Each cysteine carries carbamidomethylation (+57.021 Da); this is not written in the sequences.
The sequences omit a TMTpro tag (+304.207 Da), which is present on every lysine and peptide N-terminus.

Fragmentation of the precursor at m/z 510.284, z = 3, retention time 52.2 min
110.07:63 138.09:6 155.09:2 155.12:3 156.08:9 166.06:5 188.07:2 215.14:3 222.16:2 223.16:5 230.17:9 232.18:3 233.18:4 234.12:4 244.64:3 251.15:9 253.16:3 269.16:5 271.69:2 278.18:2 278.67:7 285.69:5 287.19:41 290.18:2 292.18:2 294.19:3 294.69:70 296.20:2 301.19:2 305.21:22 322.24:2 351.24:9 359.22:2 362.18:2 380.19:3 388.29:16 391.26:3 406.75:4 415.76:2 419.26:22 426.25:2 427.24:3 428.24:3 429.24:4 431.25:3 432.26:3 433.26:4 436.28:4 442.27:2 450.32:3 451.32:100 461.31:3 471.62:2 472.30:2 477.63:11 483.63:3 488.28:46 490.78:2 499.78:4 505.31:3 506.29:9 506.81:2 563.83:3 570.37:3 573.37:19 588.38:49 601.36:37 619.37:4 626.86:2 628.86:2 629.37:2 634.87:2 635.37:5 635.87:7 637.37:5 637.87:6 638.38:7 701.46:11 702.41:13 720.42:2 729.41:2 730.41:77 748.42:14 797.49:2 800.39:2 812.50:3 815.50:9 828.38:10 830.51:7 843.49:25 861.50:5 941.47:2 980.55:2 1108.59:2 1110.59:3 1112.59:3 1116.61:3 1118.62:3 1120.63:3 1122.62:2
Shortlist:
1) NS(+79.97)IELHK, very high, 98%
Modified residues: phosphorylation on S2 | Elemental formula: C52[13C]14H112N13[15N]4O21P | Cleavages seen: 6 of 6 | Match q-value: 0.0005 | Observed mass: 1527.830 Da | Order taken from the database: none
Annotation: 451.32 y1 | 730.41 b4-H3PO4 | 294.69 y2++ | 110.07 immonium H | 588.38 y2 | 488.28 b2-H3PO4 | 601.36 b3-H3PO4 | 843.49 b5-H3PO4 | 419.26 b1 | 305.21 whole tag | 701.46 y3 | 477.63 parent-H3PO4+++ | 828.38 b4 | 251.15 internal LH | 351.24 y3++ | 830.51 y4 | 223.16 internal LH-CO | 406.75 y4-H2O++ | 570.37 y2-H2O | 1110.59 y6 | 812.50 y4-H2O | 380.19 internal ELH | 391.26 a1 | 472.30 y5++ | 800.39 a4 | 490.78 b6-H3PO4++ | 506.81 y6-H3PO4++ | 980.55 b6-H3PO4 | 941.47 b5 | 415.76 y4++ | 362.18 internal ELH-H2O

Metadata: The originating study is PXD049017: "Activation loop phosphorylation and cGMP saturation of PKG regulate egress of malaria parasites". Species of origin: Plasmodium falciparum 3D7. The sample: strain: 3D7; material: schizonts; treatment: compound 2 for 2 h then washout for 15 min; extract: phosphopeptides (SMOAC TiO2 and Fe-NTA), high pH reversed-phase fraction; tmt mix: PKG-GFP control, pkg T695A and pkg T695E lines (rapamycin treated), 3 biological x 2 technical replicates; fraction: 4. The proteins were cleaved with trypsin. Data were collected with HCD fragmentation on Orbitrap Eclipse.